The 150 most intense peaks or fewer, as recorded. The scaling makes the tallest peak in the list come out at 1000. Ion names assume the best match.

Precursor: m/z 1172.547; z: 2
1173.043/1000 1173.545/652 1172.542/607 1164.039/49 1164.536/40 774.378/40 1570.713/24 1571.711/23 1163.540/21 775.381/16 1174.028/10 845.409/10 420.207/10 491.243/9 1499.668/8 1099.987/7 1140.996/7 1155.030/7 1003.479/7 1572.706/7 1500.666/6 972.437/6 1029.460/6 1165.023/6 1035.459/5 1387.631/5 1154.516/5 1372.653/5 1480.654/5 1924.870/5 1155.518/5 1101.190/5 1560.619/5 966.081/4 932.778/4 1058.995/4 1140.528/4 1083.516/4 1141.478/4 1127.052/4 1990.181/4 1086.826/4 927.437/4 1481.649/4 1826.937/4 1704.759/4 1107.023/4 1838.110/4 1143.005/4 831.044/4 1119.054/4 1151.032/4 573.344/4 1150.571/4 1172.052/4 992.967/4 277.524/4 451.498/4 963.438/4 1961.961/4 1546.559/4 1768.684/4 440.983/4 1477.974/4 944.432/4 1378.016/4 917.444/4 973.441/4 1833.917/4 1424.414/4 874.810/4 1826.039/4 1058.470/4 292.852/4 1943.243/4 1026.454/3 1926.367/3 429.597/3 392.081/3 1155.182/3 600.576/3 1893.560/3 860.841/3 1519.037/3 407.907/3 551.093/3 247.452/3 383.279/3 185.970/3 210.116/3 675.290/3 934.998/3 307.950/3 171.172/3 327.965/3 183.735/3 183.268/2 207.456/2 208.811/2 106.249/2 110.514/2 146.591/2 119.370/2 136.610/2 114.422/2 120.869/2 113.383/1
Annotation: y4 at 420.207; y5 +A at 491.243; y7 +PW at 774.378; y8 +A at 845.409; y10 +SA at 1003.479; y14 at 1372.653; y21++ at 992.967; y23++ +PM at 1107.023; b10 at 972.437; b11 +G at 1029.460; b16 at 1499.668; b17 +A at 1570.713; b19++ +PW at 927.437; b20 +A at 1924.870; b22-NH3++ at 1026.454; precursor-H2O++ at 1163.540; precursor-NH3++ at 1164.039; precursor++ at 1172.542; y7 isotope at 775.381; b10 isotope at 973.441; precursor-NH3++ isotope at 1164.536; precursor++ isotope at 1173.043; precursor++ 2nd isotope at 1173.545; b16 isotope at 1500.666; b17 isotope at 1571.711; b17 2nd isotope at 1572.706
Possible peptides: {"MPMGAAERGAGPQSSAAPWAGSEK": 0.90}
PTMs: none | Formula: C98H154N30O33S2 | Explained intensity: 89% | Cleavages seen: 9 of 23 | Measured neutral mass: 2343.079 Da | Residues the ladder does not order: P2-M3, G4-A10, P12-S14, S15-A16, P18-W19, G21-K24

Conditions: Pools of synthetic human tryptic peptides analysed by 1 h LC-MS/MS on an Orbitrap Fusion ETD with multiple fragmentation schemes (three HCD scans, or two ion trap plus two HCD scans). Sample conditions: run type: standard. Tandem mass spectra were obtained by HCD. The sample consists of synthetic peptides.